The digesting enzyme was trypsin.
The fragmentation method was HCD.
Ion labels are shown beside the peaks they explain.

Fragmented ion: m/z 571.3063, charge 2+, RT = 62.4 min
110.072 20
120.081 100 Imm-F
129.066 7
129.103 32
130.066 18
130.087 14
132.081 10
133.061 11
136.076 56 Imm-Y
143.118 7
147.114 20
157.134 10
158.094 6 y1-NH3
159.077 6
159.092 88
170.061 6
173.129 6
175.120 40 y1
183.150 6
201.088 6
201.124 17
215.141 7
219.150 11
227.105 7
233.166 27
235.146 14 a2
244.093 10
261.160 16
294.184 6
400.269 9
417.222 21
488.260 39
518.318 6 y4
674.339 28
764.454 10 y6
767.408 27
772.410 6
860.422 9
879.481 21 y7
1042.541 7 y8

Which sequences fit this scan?
VYDFVVMLR
Probability: 99%

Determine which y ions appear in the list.
y1, y4, y6, y7 and y8.